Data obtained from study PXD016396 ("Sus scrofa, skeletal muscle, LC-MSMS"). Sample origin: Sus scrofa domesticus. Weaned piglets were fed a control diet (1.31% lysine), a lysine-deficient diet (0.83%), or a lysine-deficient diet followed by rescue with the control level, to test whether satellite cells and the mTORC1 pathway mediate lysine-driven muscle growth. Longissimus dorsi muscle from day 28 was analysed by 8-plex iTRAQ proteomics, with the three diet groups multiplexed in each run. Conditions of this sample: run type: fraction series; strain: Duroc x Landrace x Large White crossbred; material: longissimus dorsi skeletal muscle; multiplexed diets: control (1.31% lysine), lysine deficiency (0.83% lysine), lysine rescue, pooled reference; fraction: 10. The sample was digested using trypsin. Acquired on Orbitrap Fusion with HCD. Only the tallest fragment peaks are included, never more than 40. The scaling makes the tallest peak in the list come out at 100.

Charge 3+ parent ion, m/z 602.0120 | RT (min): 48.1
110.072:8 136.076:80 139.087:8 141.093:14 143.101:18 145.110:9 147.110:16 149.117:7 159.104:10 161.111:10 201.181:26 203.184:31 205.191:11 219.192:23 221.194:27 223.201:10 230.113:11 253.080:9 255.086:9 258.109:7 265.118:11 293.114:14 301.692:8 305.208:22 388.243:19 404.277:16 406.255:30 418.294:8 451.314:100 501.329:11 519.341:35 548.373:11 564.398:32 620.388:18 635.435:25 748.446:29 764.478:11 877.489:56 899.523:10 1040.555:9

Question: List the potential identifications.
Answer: [+304.2054]-TITQEYEAIK[+304.2054] (confidence 99%)

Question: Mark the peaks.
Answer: 451.314: y1 | 564.398: y2 | 635.435: y3 | 764.478: y4 | 406.255: b1 | 519.341: b2 | 620.388: b3 | 748.446: b4 | 877.489: b5 | 1040.555: b6 | 501.329: b2-H2O | 230.113: int TQ | 265.118: int EY-CO | 293.114: int EY | 136.076: imm Y | 305.208: intact tag

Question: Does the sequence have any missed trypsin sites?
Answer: None were missed.